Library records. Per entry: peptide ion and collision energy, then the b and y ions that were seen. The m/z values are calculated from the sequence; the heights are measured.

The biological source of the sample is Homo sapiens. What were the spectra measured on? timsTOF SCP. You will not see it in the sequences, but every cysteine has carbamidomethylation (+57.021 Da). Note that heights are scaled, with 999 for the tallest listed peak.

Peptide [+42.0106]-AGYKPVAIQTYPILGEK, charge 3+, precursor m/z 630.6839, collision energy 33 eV
1232.688 : 677 y11+, 1071.583 : 315 b10+, 1048.567 : 268 y9+, 970.536 : 349 b9+, 920.509 : 402 y8+
842.477 : 784 b8+, 819.461 : 697 y7+, 729.393 : 610 b7+, 658.356 : 469 b6+, 656.398 : 932 y6+
559.345 : 490 y5+, 559.287 : 590 b5+, 536.295 : 899 b10++, 524.787 : 583 y9++, 462.235 : 617 b4+
446.261 : 784 y4+, 421.742 : 999 b8++, 410.234 : 939 y7++, 334.140 : 442 b3+, 333.177 : 617 y3+
328.703 : 912 y6++

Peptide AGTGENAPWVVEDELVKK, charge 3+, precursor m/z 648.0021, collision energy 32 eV
1341.741 : 228 y11+, 1244.688 : 259 y10+, 1082.526 : 466 b11+, 1058.609 : 321 y9+, 983.458 : 248 b10+
959.541 : 331 y8+, 907.470 : 999 y16++, 884.390 : 440 b9+, 860.472 : 357 y7+, 856.946 : 549 y15++
828.436 : 388 y14++, 763.914 : 368 y13++, 731.430 : 424 y6+, 706.893 : 259 y12++, 698.310 : 585 b8+
671.374 : 259 y11++, 616.403 : 352 y5+, 601.258 : 336 b7+, 530.221 : 492 b6+, 529.808 : 590 y9++
487.360 : 792 y4+, 480.274 : 404 y8++, 416.178 : 414 b5+, 374.276 : 590 y3+, 308.705 : 559 y5++

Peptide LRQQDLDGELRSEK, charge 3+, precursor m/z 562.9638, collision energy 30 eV
1055.512 : 180 b9+, 933.464 : 278 y8+, 926.469 : 569 b8+, 869.448 : 88 b7+, 818.437 : 268 y7+
770.889 : 282 b13++, 761.415 : 305 y6+, 754.421 : 689 b6+, 709.350 : 421 y12++, 662.852 : 444 b11++
641.337 : 999 b5+, 632.373 : 375 y5+, 581.291 : 458 y10++, 528.259 : 416 b9++, 526.310 : 578 b4+
523.777 : 361 y9++, 519.289 : 342 y4+, 467.235 : 657 y8++, 435.227 : 384 b7++, 409.722 : 856 y7++
398.251 : 527 b3+, 377.714 : 615 b6++, 321.172 : 948 b5++, 316.690 : 638 y5++, 276.155 : 564 y2+

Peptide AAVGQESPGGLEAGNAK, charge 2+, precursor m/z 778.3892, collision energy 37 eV
1314.628 : 162 y14+, 1257.607 : 166 y13+, 1167.564 : 328 b13+, 1129.548 : 353 y12+, 1096.527 : 123 b12+
1000.506 : 559 y11+, 967.484 : 231 b11+, 913.474 : 999 y10+, 816.421 : 263 y9+, 797.379 : 314 b9+
759.400 : 260 y8+, 740.357 : 256 b8+, 702.378 : 227 y7+, 643.305 : 743 b7+, 589.294 : 379 y6+
556.273 : 620 b6+, 460.251 : 400 y5+, 427.230 : 570 b5+, 389.214 : 242 y4+, 332.193 : 245 y3+
299.171 : 436 b4+, 242.150 : 397 b3+

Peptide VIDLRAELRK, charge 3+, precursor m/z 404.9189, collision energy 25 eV
616.378 : 636 y5+, 557.341 : 999 y9++, 500.799 : 564 y8++, 443.285 : 818 y7++, 416.298 : 578 y3+
386.743 : 688 y6++